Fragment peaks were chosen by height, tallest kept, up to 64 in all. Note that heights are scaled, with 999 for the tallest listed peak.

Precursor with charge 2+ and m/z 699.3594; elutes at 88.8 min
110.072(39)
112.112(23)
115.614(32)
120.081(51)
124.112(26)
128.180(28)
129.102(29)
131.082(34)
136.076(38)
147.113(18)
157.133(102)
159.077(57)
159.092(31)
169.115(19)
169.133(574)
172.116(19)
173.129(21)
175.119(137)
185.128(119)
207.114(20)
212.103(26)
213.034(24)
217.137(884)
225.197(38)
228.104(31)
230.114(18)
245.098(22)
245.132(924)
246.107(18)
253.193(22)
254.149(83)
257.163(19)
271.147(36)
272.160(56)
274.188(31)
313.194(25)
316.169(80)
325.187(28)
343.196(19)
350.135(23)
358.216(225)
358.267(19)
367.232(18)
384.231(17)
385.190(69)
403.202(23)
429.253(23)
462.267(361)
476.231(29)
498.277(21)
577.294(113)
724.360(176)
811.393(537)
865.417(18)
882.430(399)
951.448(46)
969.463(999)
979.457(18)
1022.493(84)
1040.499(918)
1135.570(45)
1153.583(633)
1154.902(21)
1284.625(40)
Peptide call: IMLASASFDSTVR
ID confidence: 50%
Other possibilities: LMLASASFDSTVR (50%)
Ion assignments, taking the likeliest candidate:
110.072(39) <?>
112.112(23) <?>
115.614(32) <?>
120.081(51) <imm(F)>
124.112(26) <?>
128.180(28) <?>
129.102(29) <?>
131.082(34) <AS-CO internal>
136.076(38) <?>
147.113(18) <?>
157.133(102) <LA-CO internal>
159.077(57) <AS internal>
159.092(31) <?>
169.115(19) <?>
169.133(574) <?>
172.116(19) <?>
173.129(21) <?>
175.119(137) <y(1)>
185.128(119) <LA internal>
207.114(20) <?>
212.103(26) <ASA-H2O internal>
213.034(24) <?>
217.137(884) <a(2)>
225.197(38) <?>
228.104(31) <?>
230.114(18) <ASA internal>
245.098(22) <?>
245.132(924) <b(2)>
246.107(18) <SAS internal>
253.193(22) <?>
254.149(83) <LAS-H2O internal>
257.163(19) <y(2)-NH3>
271.147(36) <?>
272.160(56) <LAS internal>
274.188(31) <y(2)>
313.194(25) <?>
316.169(80) <MLA internal>
325.187(28) <?>
343.196(19) <LASA internal>
350.135(23) <SFD internal>
358.216(225) <b(3)>
358.267(19) <?>
367.232(18) <?>
384.231(17) <?>
385.190(69) <?>
403.202(23) <MLAS internal>
429.253(23) <b(4)>
462.267(361) <y(4)>
476.231(29) <y(9)-H2O++>
498.277(21) <b(5)-H2O>
577.294(113) <y(5)>
724.360(176) <y(6)>
811.393(537) <y(7)>
865.417(18) <?>
882.430(399) <y(8)>
951.448(46) <y(9)-H2O>
969.463(999) <y(9)>
979.457(18) <?>
1022.493(84) <y(10)-H2O>
1040.499(918) <y(10)>
1135.570(45) <y(11)-H2O>
1153.583(633) <y(11)>
1154.902(21) <?>
1284.625(40) <y(12)>

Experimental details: Protein cleavage by trypsin. The experiment used HCD for fragmentation.